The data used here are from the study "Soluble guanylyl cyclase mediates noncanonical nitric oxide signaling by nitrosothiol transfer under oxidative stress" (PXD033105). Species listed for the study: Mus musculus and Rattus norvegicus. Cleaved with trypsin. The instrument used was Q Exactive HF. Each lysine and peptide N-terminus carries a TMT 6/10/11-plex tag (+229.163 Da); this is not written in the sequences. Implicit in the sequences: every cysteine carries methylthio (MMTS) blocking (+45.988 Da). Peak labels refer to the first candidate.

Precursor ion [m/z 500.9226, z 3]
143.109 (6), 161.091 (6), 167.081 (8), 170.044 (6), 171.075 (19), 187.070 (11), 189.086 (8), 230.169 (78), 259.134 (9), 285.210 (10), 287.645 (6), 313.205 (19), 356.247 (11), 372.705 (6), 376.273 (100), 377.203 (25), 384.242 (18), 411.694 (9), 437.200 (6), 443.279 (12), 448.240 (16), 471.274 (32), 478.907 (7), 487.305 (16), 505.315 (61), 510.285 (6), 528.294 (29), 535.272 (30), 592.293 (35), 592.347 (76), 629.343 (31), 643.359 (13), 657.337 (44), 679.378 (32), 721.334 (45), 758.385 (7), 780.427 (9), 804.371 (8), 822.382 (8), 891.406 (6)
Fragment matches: 161.09 internal TS-CO, 171.08 internal TS-H2O, 187.07 internal GE, 189.09 internal TS, 230.17 tag ion, 376.27 y1, 377.20 b1, 384.24 b2-CH4SO, 448.24 b2, 471.27 b3-CH4SO, 487.31 y2-H2O, 505.32 y2, 528.29 b4-CH4SO, 535.27 b3, 592.29 b4, 592.35 y3, 657.34 b5-CH4SO, 679.38 y4, 721.33 b5, 758.39 b6-CH4SO, 780.43 y5, 804.37 b6-H2O, 822.38 b6, 891.41 b7-H2O
Potential peptides:
1) M(ox)ASGETSSEK	99%
Modified residues: oxidation on M1
Elemental formula: C55[13C]8H107N13[15N]2O24S
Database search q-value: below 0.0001
Precursor neutral mass: 1499.746 Da
Order not fixed by the main ion series: none